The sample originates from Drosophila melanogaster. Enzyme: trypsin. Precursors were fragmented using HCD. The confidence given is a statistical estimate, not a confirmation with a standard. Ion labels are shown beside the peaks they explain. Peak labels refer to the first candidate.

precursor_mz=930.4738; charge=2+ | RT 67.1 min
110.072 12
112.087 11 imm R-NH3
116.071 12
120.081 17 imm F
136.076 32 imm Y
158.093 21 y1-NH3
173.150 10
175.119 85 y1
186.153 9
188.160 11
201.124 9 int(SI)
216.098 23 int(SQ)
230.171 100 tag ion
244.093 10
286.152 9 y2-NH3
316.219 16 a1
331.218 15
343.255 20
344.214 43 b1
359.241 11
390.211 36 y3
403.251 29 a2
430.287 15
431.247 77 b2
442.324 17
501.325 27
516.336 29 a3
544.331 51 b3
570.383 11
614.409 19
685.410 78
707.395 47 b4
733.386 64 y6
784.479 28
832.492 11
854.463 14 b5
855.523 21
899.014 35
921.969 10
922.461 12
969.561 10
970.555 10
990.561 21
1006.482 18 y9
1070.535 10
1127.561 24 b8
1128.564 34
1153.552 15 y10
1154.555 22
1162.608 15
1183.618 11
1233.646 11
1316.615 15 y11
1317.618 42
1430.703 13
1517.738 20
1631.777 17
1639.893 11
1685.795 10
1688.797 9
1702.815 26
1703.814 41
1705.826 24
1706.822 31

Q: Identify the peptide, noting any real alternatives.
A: (tmt)-NSIYFGTDLTESQR (almost certain)

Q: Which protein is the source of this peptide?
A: Eukaryotic translation initiation factor 3 subunit A (eIF3a, Q9VN25), residues 492 to 505.

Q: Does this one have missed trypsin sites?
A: Zero.

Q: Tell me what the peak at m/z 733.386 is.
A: Identity of m/z 733.386: y6 - the last 6 residues (LTESQR), charge 1+.